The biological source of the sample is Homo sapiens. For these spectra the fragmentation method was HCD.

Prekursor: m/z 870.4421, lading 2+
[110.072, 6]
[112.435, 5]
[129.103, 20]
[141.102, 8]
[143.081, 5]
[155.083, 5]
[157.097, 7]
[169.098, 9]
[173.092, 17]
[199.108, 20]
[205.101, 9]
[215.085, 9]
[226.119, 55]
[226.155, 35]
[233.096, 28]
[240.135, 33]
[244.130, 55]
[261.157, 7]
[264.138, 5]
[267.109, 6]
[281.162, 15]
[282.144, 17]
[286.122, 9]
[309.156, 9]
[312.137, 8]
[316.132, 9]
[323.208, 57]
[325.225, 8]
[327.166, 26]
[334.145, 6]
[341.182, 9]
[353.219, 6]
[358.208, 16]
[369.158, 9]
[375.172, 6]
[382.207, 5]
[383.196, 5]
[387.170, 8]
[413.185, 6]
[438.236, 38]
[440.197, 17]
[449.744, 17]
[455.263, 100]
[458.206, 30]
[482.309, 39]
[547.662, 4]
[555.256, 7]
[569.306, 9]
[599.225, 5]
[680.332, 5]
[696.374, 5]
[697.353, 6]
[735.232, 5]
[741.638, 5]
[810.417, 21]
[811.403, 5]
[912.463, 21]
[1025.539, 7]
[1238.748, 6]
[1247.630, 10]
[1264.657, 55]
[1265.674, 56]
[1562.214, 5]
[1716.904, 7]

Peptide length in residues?
The peptide has 17 residues.

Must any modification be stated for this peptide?
None.

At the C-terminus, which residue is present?
Asparagine, i.e. N.

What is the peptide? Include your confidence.
AATMTPAAISQQNPPKN - firm

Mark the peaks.
y2 at 261.16, y3 at 358.21, y4 at 455.26, y5 at 569.31, y6 at 697.35, y8 at 912.46, y9 at 1025.54, y12 at 1264.66, b2 at 143.08, b3 at 244.13, b4 at 375.17, y3-NH3 at 341.18, y4-NH3 at 438.24, y6-NH3 at 680.33, y12-NH3 at 1247.63, b3-H2O at 226.12, b5-H2O at 458.21, b6-H2O at 555.26, b9-H2O at 810.42, internal-PA-CO at 141.10, internal-AT-H2O at 155.08, internal-PA at 169.10, internal-AT at 173.09, internal-TP at 199.11, internal-TM-CO at 205.10, internal-TM-H2O at 215.09, internal-PK at 226.16, internal-TM at 233.10, internal-PAA at 240.14, internal-NPP at 309.16, internal-TMT-H2O at 316.13, internal-PPK at 323.21, internal-TMT at 334.15, internal-PAAI at 353.22

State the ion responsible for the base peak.
The ion y4 accounts for m/z 455.263: the last 4 residues (PPKN), charge 1+.

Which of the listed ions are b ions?
b2, b3 and b4.